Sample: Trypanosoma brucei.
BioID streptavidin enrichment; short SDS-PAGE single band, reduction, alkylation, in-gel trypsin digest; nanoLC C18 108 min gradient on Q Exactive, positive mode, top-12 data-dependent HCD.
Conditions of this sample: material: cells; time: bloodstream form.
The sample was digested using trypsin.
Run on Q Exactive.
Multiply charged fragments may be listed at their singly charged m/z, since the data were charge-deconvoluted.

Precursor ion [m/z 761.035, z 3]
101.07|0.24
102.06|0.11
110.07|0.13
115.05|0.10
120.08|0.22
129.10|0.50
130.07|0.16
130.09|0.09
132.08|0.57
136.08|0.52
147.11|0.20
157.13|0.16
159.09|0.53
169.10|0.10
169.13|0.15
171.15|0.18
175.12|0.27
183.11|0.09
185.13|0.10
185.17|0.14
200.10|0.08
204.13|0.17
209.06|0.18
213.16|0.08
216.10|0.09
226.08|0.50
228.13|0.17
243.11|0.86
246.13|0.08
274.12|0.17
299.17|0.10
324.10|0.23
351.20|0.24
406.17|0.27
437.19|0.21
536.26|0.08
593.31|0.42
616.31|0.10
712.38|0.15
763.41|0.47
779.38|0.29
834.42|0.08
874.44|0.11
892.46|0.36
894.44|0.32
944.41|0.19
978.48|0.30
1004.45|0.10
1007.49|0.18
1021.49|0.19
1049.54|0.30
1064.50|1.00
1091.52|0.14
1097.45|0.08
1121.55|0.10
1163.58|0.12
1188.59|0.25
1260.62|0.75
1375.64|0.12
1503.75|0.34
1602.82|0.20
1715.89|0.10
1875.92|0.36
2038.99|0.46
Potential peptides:
- NQYC[Carbamidomethyl]IVKDPVGDEGINQFGK, 99%
PTMs: carbamidomethylation on C4; Backbone bonds with an ion: 16 of 19; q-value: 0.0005; Source protein: Major vault protein (Tb927.5.4460, Q57Z03); Location: 280-299; Observed mass: 2280.083 Da; Order not shown by the fragments: N1-Q2, G14-I15, N16-Q17
Annotation: y10 (1064.50); b2 (243.11); y12 (1260.62); Y immonium (136.08); y1-18 (129.10); b2-17 (226.08); y7 (763.41); y18 (2038.99); y5 (593.31); y8 (892.46); y17 (1875.92); y14 (1503.75); b3 (406.17); Q immonium (101.07); y3 (351.20); int. YC[Carbamidomethyl] (324.10); F immonium (120.08); int. YC[Carbamidomethyl]I (437.19); y15 (1602.82); y1 (147.11); b8 (1021.49); y9 (1007.49); int. C[Carbamidomethyl]I (274.12); int. IN (228.13); y2 (204.13); int. IV-28 (185.17); y13 (1375.64); y11 (1163.58); y8-18 (874.44); E immonium (102.06); y16 (1715.89); b8-17 (1004.45); y1-17 (130.09); int. YC[Carbamidomethyl]IV (536.26); int. C[Carbamidomethyl]I-28 (246.13); int. IV (213.16)